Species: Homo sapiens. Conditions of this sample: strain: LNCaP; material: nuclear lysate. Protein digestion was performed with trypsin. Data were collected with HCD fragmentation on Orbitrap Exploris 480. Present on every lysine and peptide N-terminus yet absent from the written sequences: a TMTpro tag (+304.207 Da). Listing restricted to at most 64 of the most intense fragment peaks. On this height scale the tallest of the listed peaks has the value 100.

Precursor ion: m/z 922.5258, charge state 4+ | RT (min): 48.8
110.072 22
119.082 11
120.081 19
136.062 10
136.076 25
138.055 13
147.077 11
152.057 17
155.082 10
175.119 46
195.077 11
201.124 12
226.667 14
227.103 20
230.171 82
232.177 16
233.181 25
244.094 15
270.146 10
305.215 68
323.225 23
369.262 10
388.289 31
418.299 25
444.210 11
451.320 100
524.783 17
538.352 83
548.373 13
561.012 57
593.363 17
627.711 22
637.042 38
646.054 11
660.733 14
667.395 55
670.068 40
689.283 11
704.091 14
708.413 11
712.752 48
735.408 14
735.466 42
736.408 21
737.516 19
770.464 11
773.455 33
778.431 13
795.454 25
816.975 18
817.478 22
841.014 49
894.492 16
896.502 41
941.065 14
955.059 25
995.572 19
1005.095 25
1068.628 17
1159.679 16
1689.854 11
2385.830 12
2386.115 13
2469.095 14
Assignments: 451.320 (y1), 538.352 (y2), 667.395 (y3), 795.454 (y4), 896.502 (y5), 995.572 (y6), 737.516 (b1), 369.262 (b1(2+)), 735.466 (b5(2+)), 841.014 (b7(2+)), 561.012 (b7(3+)), 593.363 (b8(3+)), 955.059 (b9(2+)), 637.042 (b9(3+)), 670.068 (b10(3+)), 1068.628 (b11(2+)), 712.752 (b11(3+)), 778.431 (y4-NH3), 1159.679 (b13-H2O(2+)), 201.124 (internal LS), 227.103 (internal EP), 244.094 (internal QD), 444.210 (internal SIQD), 305.215 (tag ion)
Peptide call: KGNKEPNPMVQLSIQDVTQESK
Confidence: 0.99
PTMs: only the fixed ones | Precursor error: -2.1 ppm | Backbone bonds with an ion: 13 of 21 | Source protein: Extended synaptotagmin-1 (ESYT1, Q9BSJ8) | Residues: 494-515 | Measured neutral mass: 3686.074 Da | Order not fixed by the main ion series: G2-E5, P6-N7, L12-D16